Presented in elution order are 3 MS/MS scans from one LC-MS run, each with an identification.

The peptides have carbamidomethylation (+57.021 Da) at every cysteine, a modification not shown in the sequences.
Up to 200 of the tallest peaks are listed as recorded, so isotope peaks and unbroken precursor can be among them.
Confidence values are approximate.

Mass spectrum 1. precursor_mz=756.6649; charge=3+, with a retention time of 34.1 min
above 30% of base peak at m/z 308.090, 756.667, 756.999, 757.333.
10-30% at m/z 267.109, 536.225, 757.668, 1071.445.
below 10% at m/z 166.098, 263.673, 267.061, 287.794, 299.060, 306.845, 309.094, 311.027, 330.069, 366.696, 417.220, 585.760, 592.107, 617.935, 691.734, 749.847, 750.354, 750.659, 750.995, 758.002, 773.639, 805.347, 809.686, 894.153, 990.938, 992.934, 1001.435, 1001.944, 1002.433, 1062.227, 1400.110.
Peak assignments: y4 at 417.220, y8 at 805.347, y10 at 1071.445, y10++ at 536.225, y11++ at 585.760, y15++ at 749.847, y20++ at 1001.435, b2 at 267.109, y20-NH3++ at 992.934, precursor-H2O+++ at 750.659, precursor+++ at 756.667, y15++ M+1 at 750.354, precursor-H2O+++ M+1 at 750.995, precursor+++ M+1 at 756.999, precursor+++ M+2 at 757.333, precursor+++ M+3 at 757.668, y20++ M+1 at 1001.944
Putative peptide: HETTGEDGAVTVHEESGDGQGR (strong)

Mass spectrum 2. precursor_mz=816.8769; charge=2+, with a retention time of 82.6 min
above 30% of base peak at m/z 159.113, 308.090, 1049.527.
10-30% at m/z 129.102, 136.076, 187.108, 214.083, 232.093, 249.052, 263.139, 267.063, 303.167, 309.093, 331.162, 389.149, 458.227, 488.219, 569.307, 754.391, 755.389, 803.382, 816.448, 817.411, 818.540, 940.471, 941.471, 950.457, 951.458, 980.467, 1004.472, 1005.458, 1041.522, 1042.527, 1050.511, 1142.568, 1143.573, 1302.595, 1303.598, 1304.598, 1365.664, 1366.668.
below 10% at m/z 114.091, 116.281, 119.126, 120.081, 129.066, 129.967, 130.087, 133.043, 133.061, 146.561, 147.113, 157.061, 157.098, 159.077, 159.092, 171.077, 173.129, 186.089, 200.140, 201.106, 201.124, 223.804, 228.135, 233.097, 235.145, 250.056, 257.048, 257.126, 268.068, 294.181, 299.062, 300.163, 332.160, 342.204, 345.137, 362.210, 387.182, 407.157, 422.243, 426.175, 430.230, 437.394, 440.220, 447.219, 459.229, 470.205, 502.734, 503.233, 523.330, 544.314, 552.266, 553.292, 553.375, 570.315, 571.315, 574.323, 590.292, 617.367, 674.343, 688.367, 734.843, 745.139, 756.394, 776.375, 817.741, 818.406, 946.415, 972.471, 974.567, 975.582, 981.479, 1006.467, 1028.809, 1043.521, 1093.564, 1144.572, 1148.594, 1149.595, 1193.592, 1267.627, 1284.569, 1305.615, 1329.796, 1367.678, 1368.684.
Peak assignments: y1 at 147.113, y2 at 294.181, y3 at 422.243, y4 at 569.307, y6 at 754.391, y7 at 940.471, y8 at 1041.522, y9 at 1142.568, y10 at 1302.595, b3 at 232.093, b4 at 331.162, y1-H2O at 129.102, y1-NH3 at 130.087, b2-H2O at 157.061, b3-H2O at 214.083, a4 at 303.167, immonium F at 120.081, immonium C(cam) at 133.043, immonium W at 159.092, b3 M+1 at 233.097, y4 M+1 at 570.315, y6 M+1 at 755.389, y6 M+2 at 756.394, y7 M+1 at 941.471, y8 M+1 at 1042.527, y9 M+1 at 1143.573, y9 M+2 at 1144.572, y10 M+1 at 1303.598, y10 M+2 at 1304.598
Putative peptide: SSGVCTTWGQFQFK (very strong)

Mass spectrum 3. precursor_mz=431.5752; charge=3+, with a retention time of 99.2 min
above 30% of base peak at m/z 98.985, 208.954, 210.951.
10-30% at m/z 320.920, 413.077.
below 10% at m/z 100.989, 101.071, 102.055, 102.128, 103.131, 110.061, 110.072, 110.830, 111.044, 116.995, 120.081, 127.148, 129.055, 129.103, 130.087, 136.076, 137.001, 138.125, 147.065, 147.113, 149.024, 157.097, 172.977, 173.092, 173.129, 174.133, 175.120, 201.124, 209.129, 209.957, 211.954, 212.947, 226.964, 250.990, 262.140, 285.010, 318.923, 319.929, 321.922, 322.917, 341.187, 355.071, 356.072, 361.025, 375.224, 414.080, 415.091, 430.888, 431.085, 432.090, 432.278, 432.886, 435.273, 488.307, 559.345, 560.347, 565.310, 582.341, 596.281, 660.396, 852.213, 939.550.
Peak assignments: y1 at 147.113, y2 at 262.140, y3 at 375.224, y4 at 488.307, y5 at 559.345, y6 at 660.396, b2 at 201.124, y1-H2O at 129.103, y1-NH3 at 130.087, a2 at 173.129, immonium E at 102.055, immonium F at 120.081, a2 M+1 at 174.133, y5 M+1 at 560.347
Putative peptide: TVVGEFTALLDK (strong)

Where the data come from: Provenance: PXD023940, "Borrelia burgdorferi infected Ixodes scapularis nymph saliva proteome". Recorded for this sample: organism: Ixodes scapularis; material: saliva. Digest: trypsin. Note that the instrument was Q Exactive.